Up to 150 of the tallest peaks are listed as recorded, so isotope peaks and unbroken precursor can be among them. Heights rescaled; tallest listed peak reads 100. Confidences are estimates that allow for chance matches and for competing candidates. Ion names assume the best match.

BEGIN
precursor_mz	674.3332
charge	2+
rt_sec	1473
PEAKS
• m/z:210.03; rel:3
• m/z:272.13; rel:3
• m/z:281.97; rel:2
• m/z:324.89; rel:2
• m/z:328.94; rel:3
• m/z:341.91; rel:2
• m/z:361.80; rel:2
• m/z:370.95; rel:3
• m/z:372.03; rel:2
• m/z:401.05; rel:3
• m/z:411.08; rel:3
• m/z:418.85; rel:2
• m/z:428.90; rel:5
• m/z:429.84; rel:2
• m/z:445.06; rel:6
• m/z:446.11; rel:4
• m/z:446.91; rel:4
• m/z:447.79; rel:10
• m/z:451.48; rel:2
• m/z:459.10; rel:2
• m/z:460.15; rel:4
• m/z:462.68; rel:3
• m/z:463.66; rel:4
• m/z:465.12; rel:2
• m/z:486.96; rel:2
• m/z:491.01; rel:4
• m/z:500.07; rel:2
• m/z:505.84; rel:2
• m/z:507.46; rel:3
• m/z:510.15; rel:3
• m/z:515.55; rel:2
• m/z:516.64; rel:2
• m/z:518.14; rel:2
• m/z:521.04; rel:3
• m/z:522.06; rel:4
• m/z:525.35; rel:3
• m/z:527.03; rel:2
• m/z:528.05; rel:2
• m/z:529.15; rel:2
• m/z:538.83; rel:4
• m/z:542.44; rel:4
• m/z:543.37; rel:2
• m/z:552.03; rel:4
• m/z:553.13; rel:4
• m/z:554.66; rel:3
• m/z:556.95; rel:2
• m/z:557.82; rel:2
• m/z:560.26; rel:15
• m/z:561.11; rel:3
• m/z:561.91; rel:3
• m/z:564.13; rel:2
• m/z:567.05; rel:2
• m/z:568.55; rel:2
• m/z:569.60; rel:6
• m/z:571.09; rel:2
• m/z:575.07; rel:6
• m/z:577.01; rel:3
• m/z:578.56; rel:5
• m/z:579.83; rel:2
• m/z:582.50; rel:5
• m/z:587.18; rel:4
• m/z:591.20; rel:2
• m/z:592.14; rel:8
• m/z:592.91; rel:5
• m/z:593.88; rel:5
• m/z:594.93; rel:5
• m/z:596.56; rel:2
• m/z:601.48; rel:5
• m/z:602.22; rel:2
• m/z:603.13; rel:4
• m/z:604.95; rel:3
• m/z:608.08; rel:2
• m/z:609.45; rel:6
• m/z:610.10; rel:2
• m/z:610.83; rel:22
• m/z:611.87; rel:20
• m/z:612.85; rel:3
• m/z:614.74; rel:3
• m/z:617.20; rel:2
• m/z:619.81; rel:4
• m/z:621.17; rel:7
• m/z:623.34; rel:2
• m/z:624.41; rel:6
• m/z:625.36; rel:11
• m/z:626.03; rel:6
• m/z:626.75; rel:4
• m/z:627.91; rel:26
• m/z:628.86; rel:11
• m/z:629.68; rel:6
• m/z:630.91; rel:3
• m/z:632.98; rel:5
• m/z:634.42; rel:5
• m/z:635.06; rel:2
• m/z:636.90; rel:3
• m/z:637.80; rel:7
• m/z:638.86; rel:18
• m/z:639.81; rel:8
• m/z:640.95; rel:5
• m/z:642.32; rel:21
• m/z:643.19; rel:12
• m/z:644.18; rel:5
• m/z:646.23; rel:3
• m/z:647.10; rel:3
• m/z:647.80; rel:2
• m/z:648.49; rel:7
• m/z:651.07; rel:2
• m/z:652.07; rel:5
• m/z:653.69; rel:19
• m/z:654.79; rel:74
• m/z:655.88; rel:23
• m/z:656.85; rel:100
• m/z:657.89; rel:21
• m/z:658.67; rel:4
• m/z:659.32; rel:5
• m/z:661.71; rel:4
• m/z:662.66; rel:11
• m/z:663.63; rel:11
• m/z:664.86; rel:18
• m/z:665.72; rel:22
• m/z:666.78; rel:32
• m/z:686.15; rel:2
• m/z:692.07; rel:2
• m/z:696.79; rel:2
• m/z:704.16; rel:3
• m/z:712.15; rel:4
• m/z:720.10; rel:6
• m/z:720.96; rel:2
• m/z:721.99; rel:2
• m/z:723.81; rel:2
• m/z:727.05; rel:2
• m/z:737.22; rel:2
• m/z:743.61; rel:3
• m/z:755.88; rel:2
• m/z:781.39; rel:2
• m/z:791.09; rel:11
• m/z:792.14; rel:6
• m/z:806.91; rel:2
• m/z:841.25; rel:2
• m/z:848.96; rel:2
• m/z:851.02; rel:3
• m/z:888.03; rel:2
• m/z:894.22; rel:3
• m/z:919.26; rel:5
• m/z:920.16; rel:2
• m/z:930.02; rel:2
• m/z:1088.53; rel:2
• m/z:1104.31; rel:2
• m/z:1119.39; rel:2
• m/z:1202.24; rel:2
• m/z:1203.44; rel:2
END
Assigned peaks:
445.06 → y4+
592.14 → y5+ +M(ox)
720.10 → y6+ +Q
791.09 → y7+ +A
919.26 → y8+ +Q
1119.39 → y10+ +AE
560.26 → y10++
428.90 → b4+
556.95 → b5+ +Q
627.91 → b6+ +A
281.97 → b3-H2O+
401.05 → a4+
664.86 → precursor-H2O++
628.86 → b6+ isotope
720.96 → y6+ isotope
792.14 → y7+ isotope
920.16 → y8+ isotope
ID: EVAEQAQM(ox)NALK
Certainty: fairly confident, 95%
Other contenders: none close
Mods: oxidation on M8; Bonds covered: 6 of 11; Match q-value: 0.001; Measured neutral mass: 1346.652 Da; Stretches of unproven order: E1-V2, A3-E4, N9-K12

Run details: Proteolysis: trypsin. Ion dissociation was performed by CID. Fragments were measured at unit resolution, so match them within 0.5 m/z.